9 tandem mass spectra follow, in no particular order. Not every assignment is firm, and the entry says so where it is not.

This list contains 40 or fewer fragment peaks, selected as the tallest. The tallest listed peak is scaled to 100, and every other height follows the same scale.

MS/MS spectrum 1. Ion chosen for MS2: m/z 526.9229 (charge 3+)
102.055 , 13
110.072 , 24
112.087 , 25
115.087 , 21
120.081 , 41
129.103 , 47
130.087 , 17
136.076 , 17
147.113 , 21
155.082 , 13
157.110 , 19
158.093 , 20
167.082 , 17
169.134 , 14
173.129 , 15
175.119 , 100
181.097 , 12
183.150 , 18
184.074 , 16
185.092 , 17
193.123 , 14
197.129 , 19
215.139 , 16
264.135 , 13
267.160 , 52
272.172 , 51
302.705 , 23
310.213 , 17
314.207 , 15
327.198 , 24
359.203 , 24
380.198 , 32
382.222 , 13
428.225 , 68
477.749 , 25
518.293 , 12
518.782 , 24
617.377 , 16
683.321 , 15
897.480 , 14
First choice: AATT[+79.9663]DPDPISNIKR
Estimated confidence: speculative
Lower-ranked matches: AAT[+79.9663]TDPDPISNIKR [speculative]
Peak identities for the first candidate:
102.055 , 13 ?
110.072 , 24 ?
112.087 , 25 R-NH3 immonium
115.087 , 21 a2
120.081 , 41 ?
129.103 , 47 ?
130.087 , 17 ?
136.076 , 17 ?
147.113 , 21 ?
155.082 , 13 ?
157.110 , 19 y1-H2O
158.093 , 20 y1-NH3
167.082 , 17 ?
169.134 , 14 ?
173.129 , 15 ?
175.119 , 100 y1
181.097 , 12 ?
183.150 , 18 ?
184.074 , 16 ?
185.092 , 17 ?
193.123 , 14 ?
197.129 , 19 ?
215.139 , 16 ?
264.135 , 13 ?
267.160 , 52 ?
272.172 , 51 ?
302.705 , 23 ?
310.213 , 17 ?
314.207 , 15 ?
327.198 , 24 ?
359.203 , 24 ?
380.198 , 32 ?
382.222 , 13 ?
428.225 , 68 ?
477.749 , 25 ?
518.293 , 12 ?
518.782 , 24 ?
617.377 , 16 y5
683.321 , 15 ?
897.480 , 14 ?

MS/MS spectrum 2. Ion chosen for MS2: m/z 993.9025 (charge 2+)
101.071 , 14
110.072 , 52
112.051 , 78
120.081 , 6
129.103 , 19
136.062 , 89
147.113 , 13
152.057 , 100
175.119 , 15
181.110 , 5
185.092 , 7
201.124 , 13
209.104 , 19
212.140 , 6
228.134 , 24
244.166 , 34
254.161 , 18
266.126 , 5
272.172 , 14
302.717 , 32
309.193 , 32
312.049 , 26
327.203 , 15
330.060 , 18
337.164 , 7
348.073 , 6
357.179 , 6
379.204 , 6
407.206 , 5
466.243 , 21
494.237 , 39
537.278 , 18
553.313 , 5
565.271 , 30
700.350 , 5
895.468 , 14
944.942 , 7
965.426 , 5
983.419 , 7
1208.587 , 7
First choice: DIQHAPGSNPSSGFS[+79.9663]T[+79.9663]PK
Estimated confidence: speculative
Lower-ranked matches: DIQHAPGSNPS[+79.9663]SGFST[+79.9663]PK [speculative]; DIQHAPGS[+79.9663]NPSSGFST[+79.9663]PK [speculative]; DIQHAPGSNPSS[+79.9663]GFST[+79.9663]PK [speculative]
Peak identities for the first candidate:
101.071 , 14 Q immonium
110.072 , 52 H immonium
112.051 , 78 ?
120.081 , 6 F immonium
129.103 , 19 y1-H2O
136.062 , 89 ?
147.113 , 13 y1
152.057 , 100 ?
175.119 , 15 ?
181.110 , 5 ?
185.092 , 7 ?
201.124 , 13 a2
209.104 , 19 ?
212.140 , 6 ?
228.134 , 24 ?
244.166 , 34 y2
254.161 , 18 ?
266.126 , 5 ?
272.172 , 14 ?
302.717 , 32 ?
309.193 , 32 ?
312.049 , 26 ?
327.203 , 15 y3-H3PO4
330.060 , 18 ?
337.164 , 7 internal-QHA
348.073 , 6 ?
357.179 , 6 b3
379.204 , 6 ?
407.206 , 5 ?
466.243 , 21 a4
494.237 , 39 b4
537.278 , 18 a5
553.313 , 5 ?
565.271 , 30 b5
700.350 , 5 ?
895.468 , 14 ?
944.942 , 7 ?
965.426 , 5 ?
983.419 , 7 ?
1208.587 , 7 ?

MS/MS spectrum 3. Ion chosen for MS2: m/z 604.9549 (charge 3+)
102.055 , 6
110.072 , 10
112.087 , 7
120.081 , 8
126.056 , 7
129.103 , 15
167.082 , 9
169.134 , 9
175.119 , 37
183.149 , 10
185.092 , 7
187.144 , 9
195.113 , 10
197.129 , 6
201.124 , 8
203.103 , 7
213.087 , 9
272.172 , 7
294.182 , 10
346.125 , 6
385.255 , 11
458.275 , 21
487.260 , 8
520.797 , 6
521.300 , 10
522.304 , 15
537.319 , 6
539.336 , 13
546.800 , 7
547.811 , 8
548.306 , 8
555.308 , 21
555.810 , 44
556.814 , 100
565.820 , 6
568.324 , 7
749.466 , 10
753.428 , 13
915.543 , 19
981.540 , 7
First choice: KQVMST[+79.9663]PNPLAT[+79.9663]PLR
Estimated confidence: fair
Lower-ranked matches: KQVMS[+79.9663]TPNPLAT[+79.9663]PLR [speculative]
Peak identities for the first candidate:
102.055 , 6 ?
110.072 , 10 ?
112.087 , 7 R-NH3 immonium
120.081 , 8 b2-H2O++
126.056 , 7 ?
129.103 , 15 ?
167.082 , 9 ?
169.134 , 9 ?
175.119 , 37 y1
183.149 , 10 ?
185.092 , 7 ?
187.144 , 9 ?
195.113 , 10 ?
197.129 , 6 ?
201.124 , 8 ?
203.103 , 7 ?
213.087 , 9 ?
272.172 , 7 ?
294.182 , 10 ?
346.125 , 6 ?
385.255 , 11 y3
458.275 , 21 ?
487.260 , 8 b4
520.797 , 6 ?
521.300 , 10 ?
522.304 , 15 ?
537.319 , 6 ?
539.336 , 13 y5-H3PO4
546.800 , 7 ?
547.811 , 8 ?
548.306 , 8 ?
555.308 , 21 ?
555.810 , 44 ?
556.814 , 100 ?
565.820 , 6 ?
568.324 , 7 ?
749.466 , 10 y7-H3PO4
753.428 , 13 ?
915.543 , 19 ?
981.540 , 7 ?

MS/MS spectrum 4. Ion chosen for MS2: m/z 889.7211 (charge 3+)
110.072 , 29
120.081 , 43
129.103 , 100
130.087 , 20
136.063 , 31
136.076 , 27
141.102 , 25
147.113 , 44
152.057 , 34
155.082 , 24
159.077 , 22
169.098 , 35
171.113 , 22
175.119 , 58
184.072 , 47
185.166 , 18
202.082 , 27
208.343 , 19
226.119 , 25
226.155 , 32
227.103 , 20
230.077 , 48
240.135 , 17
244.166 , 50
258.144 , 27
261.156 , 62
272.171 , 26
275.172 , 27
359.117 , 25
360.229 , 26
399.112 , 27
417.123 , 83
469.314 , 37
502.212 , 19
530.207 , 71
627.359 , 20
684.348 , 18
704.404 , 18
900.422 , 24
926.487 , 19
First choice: NDESDALLGEHGDATSAKDIAS[+79.9663]DQK
Estimated confidence: tentative
Lower-ranked matches: NDESDALLGEHGDATS[+79.9663]AKDIASDQK [speculative]
Peak identities for the first candidate:
110.072 , 29 H immonium
120.081 , 43 ?
129.103 , 100 y1-H2O
130.087 , 20 y1-NH3
136.063 , 31 ?
136.076 , 27 ?
141.102 , 25 ?
147.113 , 44 y1
152.057 , 34 ?
155.082 , 24 ?
159.077 , 22 ?
169.098 , 35 ?
171.113 , 22 ?
175.119 , 58 ?
184.072 , 47 ?
185.166 , 18 ?
202.082 , 27 a2
208.343 , 19 ?
226.119 , 25 ?
226.155 , 32 ?
227.103 , 20 ?
230.077 , 48 b2
240.135 , 17 ?
244.166 , 50 ?
258.144 , 27 y2-NH3
261.156 , 62 ?
272.171 , 26 ?
275.172 , 27 y2
359.117 , 25 b3
360.229 , 26 ?
399.112 , 27 ?
417.123 , 83 ?
469.314 , 37 ?
502.212 , 19 ?
530.207 , 71 ?
627.359 , 20 ?
684.348 , 18 ?
704.404 , 18 ?
900.422 , 24 ?
926.487 , 19 ?

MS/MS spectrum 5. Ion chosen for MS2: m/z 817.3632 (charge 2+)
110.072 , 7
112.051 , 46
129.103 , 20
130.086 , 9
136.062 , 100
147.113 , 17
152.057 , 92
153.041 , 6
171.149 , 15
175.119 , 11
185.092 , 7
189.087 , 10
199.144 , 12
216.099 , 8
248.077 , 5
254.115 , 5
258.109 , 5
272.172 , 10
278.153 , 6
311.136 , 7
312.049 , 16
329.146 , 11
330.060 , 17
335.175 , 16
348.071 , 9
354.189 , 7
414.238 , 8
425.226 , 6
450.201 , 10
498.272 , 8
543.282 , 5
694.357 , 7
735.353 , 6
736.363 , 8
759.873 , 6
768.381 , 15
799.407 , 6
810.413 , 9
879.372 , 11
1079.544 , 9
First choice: GGVDQPAT[+79.9663]PSVGESPR
Estimated confidence: tentative
Lower-ranked matches: GGVDQPATPSVGES[+79.9663]PR [speculative]; GGVDQPATPS[+79.9663]VGESPR [speculative]
Peak identities for the first candidate:
110.072 , 7 ?
112.051 , 46 ?
129.103 , 20 ?
130.086 , 9 ?
136.062 , 100 ?
147.113 , 17 ?
152.057 , 92 ?
153.041 , 6 ?
171.149 , 15 ?
175.119 , 11 y1
185.092 , 7 ?
189.087 , 10 ?
199.144 , 12 ?
216.099 , 8 ?
248.077 , 5 ?
254.115 , 5 ?
258.109 , 5 ?
272.172 , 10 y2
278.153 , 6 ?
311.136 , 7 b4-H2O
312.049 , 16 ?
329.146 , 11 b4
330.060 , 17 ?
335.175 , 16 ?
348.071 , 9 ?
354.189 , 7 ?
414.238 , 8 ?
425.226 , 6 ?
450.201 , 10 ?
498.272 , 8 ?
543.282 , 5 ?
694.357 , 7 ?
735.353 , 6 ?
736.363 , 8 ?
759.873 , 6 ?
768.381 , 15 p-H3PO4++
799.407 , 6 ?
810.413 , 9 y8-H2O
879.372 , 11 ?
1079.544 , 9 y11-H3PO4

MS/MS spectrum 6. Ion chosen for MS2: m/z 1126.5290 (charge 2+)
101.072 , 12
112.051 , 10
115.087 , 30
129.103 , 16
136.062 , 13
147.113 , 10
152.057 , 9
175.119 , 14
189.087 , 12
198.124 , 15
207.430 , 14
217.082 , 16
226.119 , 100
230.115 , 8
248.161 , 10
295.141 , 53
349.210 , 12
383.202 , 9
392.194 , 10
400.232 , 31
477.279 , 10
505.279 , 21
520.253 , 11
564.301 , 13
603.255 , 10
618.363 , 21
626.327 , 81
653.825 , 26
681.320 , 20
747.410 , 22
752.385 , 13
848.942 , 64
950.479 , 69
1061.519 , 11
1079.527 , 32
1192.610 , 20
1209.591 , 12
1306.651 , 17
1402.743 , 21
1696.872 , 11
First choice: MTPQPGAS[+79.9663]PIIEPTSTSQTTK
Estimated confidence: firm
Residues whose order the peaks leave open: M1-S8, P9-I10, P13-T14, S15-T16, S17-Q18
Peak identities:
101.072 , 12 Q immonium
112.051 , 10 ?
115.087 , 30 ?
129.103 , 16 y1-H2O
136.062 , 13 ?
147.113 , 10 y1
152.057 , 9 ?
175.119 , 14 ?
189.087 , 12 ?
198.124 , 15 ?
207.430 , 14 ?
217.082 , 16 ?
226.119 , 100 internal-PGA
230.115 , 8 ?
248.161 , 10 y2
295.141 , 53 ?
349.210 , 12 y3
383.202 , 9 ?
392.194 , 10 ?
400.232 , 31 ?
477.279 , 10 ?
505.279 , 21 ?
520.253 , 11 ?
564.301 , 13 y5
603.255 , 10 internal-PGAS[+79.9663]PI
618.363 , 21 ?
626.327 , 81 ?
653.825 , 26 ?
681.320 , 20 ?
747.410 , 22 ?
752.385 , 13 y7
848.942 , 64 y17-H3PO4++
950.479 , 69 y9
1061.519 , 11 y10-H2O
1079.527 , 32 y10
1192.610 , 20 y11
1209.591 , 12 ?
1306.651 , 17 ?
1402.743 , 21 y13
1696.872 , 11 y17-H3PO4

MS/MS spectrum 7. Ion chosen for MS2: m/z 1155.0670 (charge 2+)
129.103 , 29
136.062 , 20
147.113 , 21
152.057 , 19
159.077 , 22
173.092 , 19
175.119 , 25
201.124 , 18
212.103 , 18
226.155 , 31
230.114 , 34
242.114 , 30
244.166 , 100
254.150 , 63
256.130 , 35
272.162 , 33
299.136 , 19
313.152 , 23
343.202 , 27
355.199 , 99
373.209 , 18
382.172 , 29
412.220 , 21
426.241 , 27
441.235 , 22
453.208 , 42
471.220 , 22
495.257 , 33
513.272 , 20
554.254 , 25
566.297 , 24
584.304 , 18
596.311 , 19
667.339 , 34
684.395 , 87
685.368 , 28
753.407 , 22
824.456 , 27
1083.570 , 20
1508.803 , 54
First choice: LSAASTATPSAVASATAS[+79.9663]PTLEPK
Estimated confidence: good
Residues whose order the peaks leave open: L1-S2, S5-S18, P19-L21
Peak identities:
129.103 , 29 y1-H2O
136.062 , 20 ?
147.113 , 21 y1
152.057 , 19 ?
159.077 , 22 internal-SA
173.092 , 19 internal-TA
175.119 , 25 ?
201.124 , 18 b2
212.103 , 18 internal-SAA-H2O
226.155 , 31 y2-H2O
230.114 , 34 internal-SAA
242.114 , 30 ?
244.166 , 100 y2
254.150 , 63 b3-H2O
256.130 , 35 internal-PSA
272.162 , 33 b3
299.136 , 19 ?
313.152 , 23 ?
343.202 , 27 b4
355.199 , 99 y3-H2O
373.209 , 18 y3
382.172 , 29 ?
412.220 , 21 b5-H2O
426.241 , 27 ?
441.235 , 22 internal-PTLE
453.208 , 42 ?
471.220 , 22 ?
495.257 , 33 ?
513.272 , 20 b6-H2O
554.254 , 25 ?
566.297 , 24 ?
584.304 , 18 b7-H2O
596.311 , 19 ?
667.339 , 34 ?
684.395 , 87 y6
685.368 , 28 ?
753.407 , 22 ?
824.456 , 27 y8-H3PO4
1083.570 , 20 y11-H3PO4
1508.803 , 54 y16-H3PO4

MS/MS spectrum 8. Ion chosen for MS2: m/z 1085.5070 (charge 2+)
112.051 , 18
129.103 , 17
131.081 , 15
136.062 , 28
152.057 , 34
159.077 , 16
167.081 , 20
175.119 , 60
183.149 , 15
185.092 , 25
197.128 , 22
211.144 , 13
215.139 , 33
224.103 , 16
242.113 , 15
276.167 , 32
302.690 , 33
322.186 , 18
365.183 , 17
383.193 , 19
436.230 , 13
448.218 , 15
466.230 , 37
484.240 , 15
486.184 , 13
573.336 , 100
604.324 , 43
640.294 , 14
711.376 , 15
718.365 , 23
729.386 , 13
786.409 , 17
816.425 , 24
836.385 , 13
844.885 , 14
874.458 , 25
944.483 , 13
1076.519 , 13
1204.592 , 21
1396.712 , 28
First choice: EIGTTSSPLNQQSSS[+79.9663]PSLTR
Estimated confidence: fair
Lower-ranked matches: EIGTTSSPLNQQSS[+79.9663]SPSLTR [speculative]
Peak identities for the first candidate:
112.051 , 18 ?
129.103 , 17 ?
131.081 , 15 ?
136.062 , 28 ?
152.057 , 34 ?
159.077 , 16 ?
167.081 , 20 ?
175.119 , 60 y1
183.149 , 15 ?
185.092 , 25 ?
197.128 , 22 ?
211.144 , 13 ?
215.139 , 33 a2
224.103 , 16 ?
242.113 , 15 ?
276.167 , 32 y2
302.690 , 33 ?
322.186 , 18 ?
365.183 , 17 ?
383.193 , 19 b4-H2O
436.230 , 13 ?
448.218 , 15 ?
466.230 , 37 ?
484.240 , 15 b5-H2O
486.184 , 13 ?
573.336 , 100 y5
604.324 , 43 ?
640.294 , 14 ?
711.376 , 15 ?
718.365 , 23 ?
729.386 , 13 y7-H3PO4
786.409 , 17 ?
816.425 , 24 y8-H3PO4
836.385 , 13 ?
844.885 , 14 ?
874.458 , 25 ?
944.483 , 13 y9-H3PO4
1076.519 , 13 p-H2O++
1204.592 , 21 ?
1396.712 , 28 y13-H3PO4

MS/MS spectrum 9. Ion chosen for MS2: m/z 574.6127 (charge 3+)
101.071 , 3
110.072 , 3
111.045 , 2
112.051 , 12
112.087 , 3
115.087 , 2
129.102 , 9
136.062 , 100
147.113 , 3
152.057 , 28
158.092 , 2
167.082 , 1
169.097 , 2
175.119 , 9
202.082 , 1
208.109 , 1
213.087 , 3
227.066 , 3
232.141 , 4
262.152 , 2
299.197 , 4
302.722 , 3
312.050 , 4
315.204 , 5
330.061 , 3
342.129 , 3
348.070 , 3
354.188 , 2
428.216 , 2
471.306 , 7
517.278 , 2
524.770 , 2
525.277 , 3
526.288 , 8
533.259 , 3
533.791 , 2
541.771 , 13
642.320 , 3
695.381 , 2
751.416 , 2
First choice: no reliable match

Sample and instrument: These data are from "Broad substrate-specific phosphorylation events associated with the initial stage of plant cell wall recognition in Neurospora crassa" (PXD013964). Sample species: Neurospora crassa. Proteolysis was carried out with trypsin. Acquired on Q Exactive.